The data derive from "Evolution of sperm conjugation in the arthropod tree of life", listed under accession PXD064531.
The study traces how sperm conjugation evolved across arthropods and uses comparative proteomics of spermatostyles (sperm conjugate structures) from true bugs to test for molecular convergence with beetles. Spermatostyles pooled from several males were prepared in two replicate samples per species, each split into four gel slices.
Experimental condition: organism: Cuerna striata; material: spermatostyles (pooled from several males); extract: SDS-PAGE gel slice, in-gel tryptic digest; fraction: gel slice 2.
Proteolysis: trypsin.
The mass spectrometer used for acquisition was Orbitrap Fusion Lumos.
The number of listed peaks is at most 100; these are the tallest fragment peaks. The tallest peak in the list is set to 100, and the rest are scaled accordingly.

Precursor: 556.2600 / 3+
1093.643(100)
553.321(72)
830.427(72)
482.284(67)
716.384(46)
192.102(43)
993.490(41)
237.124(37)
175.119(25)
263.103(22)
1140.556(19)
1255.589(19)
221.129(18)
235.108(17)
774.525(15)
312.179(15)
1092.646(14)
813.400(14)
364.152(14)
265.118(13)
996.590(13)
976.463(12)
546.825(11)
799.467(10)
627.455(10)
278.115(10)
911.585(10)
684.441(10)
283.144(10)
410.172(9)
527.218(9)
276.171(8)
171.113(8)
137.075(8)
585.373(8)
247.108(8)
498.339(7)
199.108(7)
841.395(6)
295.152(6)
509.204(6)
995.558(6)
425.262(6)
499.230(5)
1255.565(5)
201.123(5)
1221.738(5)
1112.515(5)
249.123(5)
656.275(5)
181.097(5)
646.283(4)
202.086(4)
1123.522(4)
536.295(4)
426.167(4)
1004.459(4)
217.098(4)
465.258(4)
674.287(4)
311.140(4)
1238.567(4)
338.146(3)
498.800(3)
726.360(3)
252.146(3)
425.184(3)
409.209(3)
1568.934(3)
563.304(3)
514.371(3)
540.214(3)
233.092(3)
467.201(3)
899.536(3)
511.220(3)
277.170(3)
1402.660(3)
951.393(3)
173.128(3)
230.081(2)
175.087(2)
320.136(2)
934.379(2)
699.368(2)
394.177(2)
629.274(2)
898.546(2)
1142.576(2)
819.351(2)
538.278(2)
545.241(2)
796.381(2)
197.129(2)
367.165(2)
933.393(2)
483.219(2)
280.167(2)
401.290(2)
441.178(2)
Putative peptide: YTFDFYNYAGIHR (high)
Modified residues: none
Theoretical neutral mass: 1665.7576 Da
Protein match: Beta-glucuronidase (g.39279, A0A1B6FKQ2)
Protein positions: 219-231
Order not shown by the fragments: Y1-T2
Explained peaks:
y1: 175.119
y2: 312.179
y3: 425.262
y4: 482.284
y5: 553.321
y6: 716.384
y7: 830.427
y8: 993.490
y9: 1140.556
y10: 1255.589
y11: 1402.660
b2: 265.118
b4: 527.218
b5: 674.287
b7: 951.393
y2-NH3: 295.152
y4-NH3: 465.258
y5-NH3: 536.295
y7-NH3: 813.400
y8-NH3: 976.463
y9-NH3: 1123.522
y10-NH3: 1238.567
b2-H2O: 247.108
b3-H2O: 394.177
b4-H2O: 509.204
b5-H2O: 656.275
a2: 237.124
int. GI: 171.113
int. TF-CO: 221.129
int. YA: 235.108
int. TF: 249.123
int. FD: 263.103
int. YN: 278.115
int. FY-CO: 283.144
int. FY: 311.140
int. TFD: 364.152
int. FDF: 410.172
int. FYN: 425.184
int. DFY: 426.167
int. YNY: 441.178
int. TFDF: 511.220